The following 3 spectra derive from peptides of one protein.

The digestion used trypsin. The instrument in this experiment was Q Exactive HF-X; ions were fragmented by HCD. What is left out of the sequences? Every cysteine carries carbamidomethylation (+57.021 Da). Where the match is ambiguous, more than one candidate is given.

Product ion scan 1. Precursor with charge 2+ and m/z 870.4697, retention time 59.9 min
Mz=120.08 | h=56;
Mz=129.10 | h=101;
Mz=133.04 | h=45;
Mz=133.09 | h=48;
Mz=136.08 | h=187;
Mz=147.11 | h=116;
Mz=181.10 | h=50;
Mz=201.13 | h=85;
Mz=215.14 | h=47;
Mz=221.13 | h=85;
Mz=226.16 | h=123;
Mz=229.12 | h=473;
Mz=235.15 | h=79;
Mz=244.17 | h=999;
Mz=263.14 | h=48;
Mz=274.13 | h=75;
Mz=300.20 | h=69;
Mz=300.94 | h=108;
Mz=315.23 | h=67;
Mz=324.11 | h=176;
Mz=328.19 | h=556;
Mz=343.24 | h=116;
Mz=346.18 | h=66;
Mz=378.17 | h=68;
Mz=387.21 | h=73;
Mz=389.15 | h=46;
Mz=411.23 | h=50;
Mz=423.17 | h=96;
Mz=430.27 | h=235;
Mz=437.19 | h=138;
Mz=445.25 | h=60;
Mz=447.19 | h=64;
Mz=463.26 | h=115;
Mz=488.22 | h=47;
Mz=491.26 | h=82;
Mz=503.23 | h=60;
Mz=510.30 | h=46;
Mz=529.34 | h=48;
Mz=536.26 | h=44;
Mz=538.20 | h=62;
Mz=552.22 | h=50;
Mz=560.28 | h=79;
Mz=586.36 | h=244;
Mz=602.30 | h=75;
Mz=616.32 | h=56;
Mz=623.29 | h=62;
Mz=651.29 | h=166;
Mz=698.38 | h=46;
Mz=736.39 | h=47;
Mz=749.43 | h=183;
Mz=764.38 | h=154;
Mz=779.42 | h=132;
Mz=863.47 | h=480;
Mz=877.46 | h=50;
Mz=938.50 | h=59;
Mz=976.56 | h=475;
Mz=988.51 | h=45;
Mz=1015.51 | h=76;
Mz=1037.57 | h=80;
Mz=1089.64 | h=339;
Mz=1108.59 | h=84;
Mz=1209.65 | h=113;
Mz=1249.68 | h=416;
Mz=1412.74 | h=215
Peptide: IDVYCLINYGVSVPK (confidence 0.99)
Peak identities:
Mz=120.08 | h=56 | id=none;
Mz=129.10 | h=101 | id=y(1)-18;
Mz=133.04 | h=45 | id=Imm-C(cam);
Mz=133.09 | h=48 | id=none;
Mz=136.08 | h=187 | id=Imm-Y;
Mz=147.11 | h=116 | id=y(1);
Mz=181.10 | h=50 | id=none;
Mz=201.13 | h=85 | id=a(2);
Mz=215.14 | h=47 | id=none;
Mz=221.13 | h=85 | id=none;
Mz=226.16 | h=123 | id=y(2)-18;
Mz=229.12 | h=473 | id=b(2);
Mz=235.15 | h=79 | id=VY-28 internal;
Mz=244.17 | h=999 | id=y(2);
Mz=263.14 | h=48 | id=VY internal;
Mz=274.13 | h=75 | id=CL internal;
Mz=300.20 | h=69 | id=a(3);
Mz=300.94 | h=108 | id=none;
Mz=315.23 | h=67 | id=none;
Mz=324.11 | h=176 | id=YC internal;
Mz=328.19 | h=556 | id=b(3);
Mz=343.24 | h=116 | id=y(3);
Mz=346.18 | h=66 | id=none;
Mz=378.17 | h=68 | id=DVY internal;
Mz=387.21 | h=73 | id=CLI internal;
Mz=389.15 | h=46 | id=none;
Mz=411.23 | h=50 | id=none;
Mz=423.17 | h=96 | id=VYC internal;
Mz=430.27 | h=235 | id=y(4);
Mz=437.19 | h=138 | id=YCL internal;
Mz=445.25 | h=60 | id=none;
Mz=447.19 | h=64 | id=none;
Mz=463.26 | h=115 | id=a(4);
Mz=488.22 | h=47 | id=none;
Mz=491.26 | h=82 | id=b(4);
Mz=503.23 | h=60 | id=none;
Mz=510.30 | h=46 | id=none;
Mz=529.34 | h=48 | id=y(5);
Mz=536.26 | h=44 | id=VYCL internal;
Mz=538.20 | h=62 | id=DVYC internal;
Mz=552.22 | h=50 | id=none;
Mz=560.28 | h=79 | id=none;
Mz=586.36 | h=244 | id=y(6);
Mz=602.30 | h=75 | id=none;
Mz=616.32 | h=56 | id=none;
Mz=623.29 | h=62 | id=a(5);
Mz=651.29 | h=166 | id=b(5);
Mz=698.38 | h=46 | id=none;
Mz=736.39 | h=47 | id=none;
Mz=749.43 | h=183 | id=y(7);
Mz=764.38 | h=154 | id=b(6);
Mz=779.42 | h=132 | id=none;
Mz=863.47 | h=480 | id=y(8);
Mz=877.46 | h=50 | id=b(7);
Mz=938.50 | h=59 | id=none;
Mz=976.56 | h=475 | id=y(9);
Mz=988.51 | h=45 | id=none;
Mz=1015.51 | h=76 | id=none;
Mz=1037.57 | h=80 | id=none;
Mz=1089.64 | h=339 | id=y(10);
Mz=1108.59 | h=84 | id=none;
Mz=1209.65 | h=113 | id=none;
Mz=1249.68 | h=416 | id=y(11);
Mz=1412.74 | h=215 | id=y(12)

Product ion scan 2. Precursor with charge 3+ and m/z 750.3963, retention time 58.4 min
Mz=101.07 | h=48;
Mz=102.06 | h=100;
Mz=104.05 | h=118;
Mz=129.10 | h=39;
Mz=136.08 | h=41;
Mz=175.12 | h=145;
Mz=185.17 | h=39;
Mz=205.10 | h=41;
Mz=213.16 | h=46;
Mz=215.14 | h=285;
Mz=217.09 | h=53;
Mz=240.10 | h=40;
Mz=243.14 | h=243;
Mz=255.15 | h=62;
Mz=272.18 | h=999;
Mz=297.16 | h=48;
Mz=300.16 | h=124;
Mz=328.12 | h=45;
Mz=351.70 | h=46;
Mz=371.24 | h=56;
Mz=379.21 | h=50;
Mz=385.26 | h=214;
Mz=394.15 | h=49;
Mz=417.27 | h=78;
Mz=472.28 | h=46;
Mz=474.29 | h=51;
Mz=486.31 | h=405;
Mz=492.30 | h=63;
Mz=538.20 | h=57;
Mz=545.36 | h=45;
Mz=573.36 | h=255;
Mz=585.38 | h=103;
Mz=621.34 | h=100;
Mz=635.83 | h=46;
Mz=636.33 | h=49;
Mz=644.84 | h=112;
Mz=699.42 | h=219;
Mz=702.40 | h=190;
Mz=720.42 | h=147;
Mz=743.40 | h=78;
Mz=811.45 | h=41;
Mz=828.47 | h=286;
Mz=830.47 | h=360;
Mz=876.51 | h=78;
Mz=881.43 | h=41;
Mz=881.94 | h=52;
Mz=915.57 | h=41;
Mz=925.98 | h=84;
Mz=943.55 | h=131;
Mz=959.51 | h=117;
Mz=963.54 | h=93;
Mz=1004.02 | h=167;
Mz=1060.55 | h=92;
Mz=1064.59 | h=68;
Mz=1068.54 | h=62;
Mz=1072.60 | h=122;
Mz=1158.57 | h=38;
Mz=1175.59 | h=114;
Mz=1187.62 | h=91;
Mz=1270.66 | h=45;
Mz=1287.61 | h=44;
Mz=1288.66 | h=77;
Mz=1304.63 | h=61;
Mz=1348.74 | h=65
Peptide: IEGVYAMHGNLTSGVVELFGR (confidence 0.99)
Peak identities:
Mz=101.07 | h=48 | id=none;
Mz=102.06 | h=100 | id=Imm-E;
Mz=104.05 | h=118 | id=Imm-M;
Mz=129.10 | h=39 | id=none;
Mz=136.08 | h=41 | id=Imm-Y;
Mz=175.12 | h=145 | id=y(1);
Mz=185.17 | h=39 | id=none;
Mz=205.10 | h=41 | id=none;
Mz=213.16 | h=46 | id=none;
Mz=215.14 | h=285 | id=a(2);
Mz=217.09 | h=53 | id=none;
Mz=240.10 | h=40 | id=none;
Mz=243.14 | h=243 | id=b(2);
Mz=255.15 | h=62 | id=none;
Mz=272.18 | h=999 | id=none;
Mz=297.16 | h=48 | id=none;
Mz=300.16 | h=124 | id=b(3);
Mz=328.12 | h=45 | id=none;
Mz=351.70 | h=46 | id=y(6)-18^2;
Mz=371.24 | h=56 | id=none;
Mz=379.21 | h=50 | id=y(3);
Mz=385.26 | h=214 | id=none;
Mz=394.15 | h=49 | id=none;
Mz=417.27 | h=78 | id=none;
Mz=472.28 | h=46 | id=none;
Mz=474.29 | h=51 | id=y(4)-18;
Mz=486.31 | h=405 | id=none;
Mz=492.30 | h=63 | id=y(4);
Mz=538.20 | h=57 | id=none;
Mz=545.36 | h=45 | id=none;
Mz=573.36 | h=255 | id=none;
Mz=585.38 | h=103 | id=none;
Mz=621.34 | h=100 | id=y(5);
Mz=635.83 | h=46 | id=none;
Mz=636.33 | h=49 | id=none;
Mz=644.84 | h=112 | id=none;
Mz=699.42 | h=219 | id=none;
Mz=702.40 | h=190 | id=y(6)-18;
Mz=720.42 | h=147 | id=y(6);
Mz=743.40 | h=78 | id=y(14)^2;
Mz=811.45 | h=41 | id=none;
Mz=828.47 | h=286 | id=none;
Mz=830.47 | h=360 | id=none;
Mz=876.51 | h=78 | id=y(8);
Mz=881.43 | h=41 | id=none;
Mz=881.94 | h=52 | id=none;
Mz=915.57 | h=41 | id=none;
Mz=925.98 | h=84 | id=y(17)^2;
Mz=943.55 | h=131 | id=none;
Mz=959.51 | h=117 | id=none;
Mz=963.54 | h=93 | id=y(9);
Mz=1004.02 | h=167 | id=y(19)^2;
Mz=1060.55 | h=92 | id=none;
Mz=1064.59 | h=68 | id=y(10);
Mz=1068.54 | h=62 | id=y(20)^2;
Mz=1072.60 | h=122 | id=none;
Mz=1158.57 | h=38 | id=none;
Mz=1175.59 | h=114 | id=none;
Mz=1187.62 | h=91 | id=none;
Mz=1270.66 | h=45 | id=none;
Mz=1287.61 | h=44 | id=none;
Mz=1288.66 | h=77 | id=none;
Mz=1304.63 | h=61 | id=none;
Mz=1348.74 | h=65 | id=y(13)

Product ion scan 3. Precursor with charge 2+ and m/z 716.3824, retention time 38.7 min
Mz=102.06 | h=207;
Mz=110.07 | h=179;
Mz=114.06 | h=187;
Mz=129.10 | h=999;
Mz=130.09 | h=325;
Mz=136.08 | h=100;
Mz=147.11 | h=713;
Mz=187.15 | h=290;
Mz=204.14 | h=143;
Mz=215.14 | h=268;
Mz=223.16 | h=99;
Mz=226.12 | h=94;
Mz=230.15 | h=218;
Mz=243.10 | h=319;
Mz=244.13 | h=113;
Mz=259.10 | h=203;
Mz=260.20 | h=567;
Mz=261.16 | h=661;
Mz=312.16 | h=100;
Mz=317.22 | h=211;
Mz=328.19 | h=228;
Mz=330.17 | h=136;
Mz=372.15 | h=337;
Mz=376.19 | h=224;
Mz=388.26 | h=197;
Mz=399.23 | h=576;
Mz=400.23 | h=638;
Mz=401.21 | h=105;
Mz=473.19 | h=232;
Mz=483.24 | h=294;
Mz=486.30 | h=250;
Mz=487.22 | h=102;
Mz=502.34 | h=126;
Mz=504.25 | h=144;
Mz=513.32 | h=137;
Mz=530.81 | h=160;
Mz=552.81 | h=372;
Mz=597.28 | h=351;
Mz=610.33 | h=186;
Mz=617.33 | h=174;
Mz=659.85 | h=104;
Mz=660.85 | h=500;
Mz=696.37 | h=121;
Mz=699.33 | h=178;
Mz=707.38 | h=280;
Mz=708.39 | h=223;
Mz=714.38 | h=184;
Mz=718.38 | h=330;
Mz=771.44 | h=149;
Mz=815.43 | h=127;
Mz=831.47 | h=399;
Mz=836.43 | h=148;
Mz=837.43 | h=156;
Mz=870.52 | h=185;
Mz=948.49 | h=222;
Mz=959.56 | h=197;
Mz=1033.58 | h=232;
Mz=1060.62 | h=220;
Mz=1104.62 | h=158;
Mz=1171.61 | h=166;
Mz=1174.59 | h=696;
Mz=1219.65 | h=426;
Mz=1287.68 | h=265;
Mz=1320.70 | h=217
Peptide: [+42.0106]-AEETKLTLQDNK (confidence 0.99)
Peak identities:
Mz=102.06 | h=207 | id=Imm-E;
Mz=110.07 | h=179 | id=none;
Mz=114.06 | h=187 | id=b(1);
Mz=129.10 | h=999 | id=y(1)-18;
Mz=130.09 | h=325 | id=y(1)-17;
Mz=136.08 | h=100 | id=none;
Mz=147.11 | h=713 | id=y(1);
Mz=187.15 | h=290 | id=none;
Mz=204.14 | h=143 | id=none;
Mz=215.14 | h=268 | id=none;
Mz=223.16 | h=99 | id=none;
Mz=226.12 | h=94 | id=none;
Mz=230.15 | h=218 | id=none;
Mz=243.10 | h=319 | id=b(2);
Mz=244.13 | h=113 | id=y(2)-17;
Mz=259.10 | h=203 | id=none;
Mz=260.20 | h=567 | id=none;
Mz=261.16 | h=661 | id=y(2);
Mz=312.16 | h=100 | id=none;
Mz=317.22 | h=211 | id=none;
Mz=328.19 | h=228 | id=none;
Mz=330.17 | h=136 | id=none;
Mz=372.15 | h=337 | id=b(3);
Mz=376.19 | h=224 | id=y(3);
Mz=388.26 | h=197 | id=none;
Mz=399.23 | h=576 | id=none;
Mz=400.23 | h=638 | id=none;
Mz=401.21 | h=105 | id=none;
Mz=473.19 | h=232 | id=b(4);
Mz=483.24 | h=294 | id=none;
Mz=486.30 | h=250 | id=none;
Mz=487.22 | h=102 | id=y(4)-17;
Mz=502.34 | h=126 | id=none;
Mz=504.25 | h=144 | id=y(4);
Mz=513.32 | h=137 | id=none;
Mz=530.81 | h=160 | id=y(9)^2;
Mz=552.81 | h=372 | id=none;
Mz=597.28 | h=351 | id=none;
Mz=610.33 | h=186 | id=none;
Mz=617.33 | h=174 | id=y(5);
Mz=659.85 | h=104 | id=y(11)^2;
Mz=660.85 | h=500 | id=none;
Mz=696.37 | h=121 | id=b(6)-18;
Mz=699.33 | h=178 | id=none;
Mz=707.38 | h=280 | id=precursor-18^2;
Mz=708.39 | h=223 | id=none;
Mz=714.38 | h=184 | id=b(6);
Mz=718.38 | h=330 | id=y(6);
Mz=771.44 | h=149 | id=none;
Mz=815.43 | h=127 | id=b(7);
Mz=831.47 | h=399 | id=y(7);
Mz=836.43 | h=148 | id=none;
Mz=837.43 | h=156 | id=none;
Mz=870.52 | h=185 | id=none;
Mz=948.49 | h=222 | id=none;
Mz=959.56 | h=197 | id=y(8);
Mz=1033.58 | h=232 | id=none;
Mz=1060.62 | h=220 | id=y(9);
Mz=1104.62 | h=158 | id=none;
Mz=1171.61 | h=166 | id=b(10);
Mz=1174.59 | h=696 | id=none;
Mz=1219.65 | h=426 | id=none;
Mz=1287.68 | h=265 | id=none;
Mz=1320.70 | h=217 | id=none

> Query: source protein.
Asp23/Gls24 family envelope stress response protein (RAK27_06650, A0AAW9K7S1, Carnobacterium maltaromaticum).

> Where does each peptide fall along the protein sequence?
AEETKLTLQDNK (2-13), IEGVYAMHGNLTSGVVELFGR (37-57), IDVYCLINYGVSVPK (75-89).

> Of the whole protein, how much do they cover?
Sequence coverage: 48/142 residues, 34%.